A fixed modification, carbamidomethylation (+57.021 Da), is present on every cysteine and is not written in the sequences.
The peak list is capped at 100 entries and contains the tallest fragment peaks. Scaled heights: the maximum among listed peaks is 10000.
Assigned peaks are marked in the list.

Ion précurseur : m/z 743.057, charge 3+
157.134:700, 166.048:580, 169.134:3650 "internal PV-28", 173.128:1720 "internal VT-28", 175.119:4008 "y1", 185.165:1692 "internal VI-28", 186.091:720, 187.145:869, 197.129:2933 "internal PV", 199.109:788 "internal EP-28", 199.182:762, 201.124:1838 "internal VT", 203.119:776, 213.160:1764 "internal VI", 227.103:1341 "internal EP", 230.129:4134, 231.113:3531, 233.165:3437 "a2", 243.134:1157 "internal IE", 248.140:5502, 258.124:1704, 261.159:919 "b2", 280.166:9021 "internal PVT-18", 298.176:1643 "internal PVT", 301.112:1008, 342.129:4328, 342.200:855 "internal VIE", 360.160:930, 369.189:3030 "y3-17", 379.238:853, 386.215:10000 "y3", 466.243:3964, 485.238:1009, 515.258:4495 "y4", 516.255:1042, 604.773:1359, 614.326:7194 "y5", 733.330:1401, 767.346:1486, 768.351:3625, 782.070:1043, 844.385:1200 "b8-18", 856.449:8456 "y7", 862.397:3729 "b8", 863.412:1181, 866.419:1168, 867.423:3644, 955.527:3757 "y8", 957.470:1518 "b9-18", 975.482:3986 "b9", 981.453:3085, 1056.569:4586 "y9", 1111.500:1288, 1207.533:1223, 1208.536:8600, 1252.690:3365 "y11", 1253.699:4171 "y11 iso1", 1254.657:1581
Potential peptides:
#1 IFTDEGQALPVTVIEVEPNR - firm
PTMs: none; Explained intensity: 60%; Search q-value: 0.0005; Measured neutral mass: 2226.149 Da

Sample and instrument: Digest: trypsin. Acquisition instrument: Q Exactive.